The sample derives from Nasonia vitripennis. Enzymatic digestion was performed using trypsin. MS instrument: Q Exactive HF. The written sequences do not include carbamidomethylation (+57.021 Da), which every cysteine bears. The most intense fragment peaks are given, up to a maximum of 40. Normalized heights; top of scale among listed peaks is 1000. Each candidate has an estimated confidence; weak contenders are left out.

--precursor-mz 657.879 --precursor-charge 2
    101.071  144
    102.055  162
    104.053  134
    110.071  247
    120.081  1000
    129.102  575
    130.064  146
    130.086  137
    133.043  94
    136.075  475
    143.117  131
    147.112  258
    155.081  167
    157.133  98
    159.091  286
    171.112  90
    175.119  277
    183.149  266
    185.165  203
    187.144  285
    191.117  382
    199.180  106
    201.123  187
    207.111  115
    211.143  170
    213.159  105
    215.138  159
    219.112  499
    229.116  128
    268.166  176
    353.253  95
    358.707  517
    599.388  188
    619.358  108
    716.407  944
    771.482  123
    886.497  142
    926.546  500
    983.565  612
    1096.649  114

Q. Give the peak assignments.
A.
ion	m/z
y1 +R	175.119
y5	619.358
y6 +P	716.407
y6^2	358.707
y8 +PL	926.546
y9 +G	983.565
y10 +L	1096.649
b2 +AF	219.112
a2	191.117
internal LG-CO	143.117
internal GP	155.081
internal LG	171.112
internal PL-CO	183.149
internal PL	211.143
internal LGP	268.166
immonium F	120.081

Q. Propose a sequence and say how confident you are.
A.
* AFLGPLPPSFLR (99%)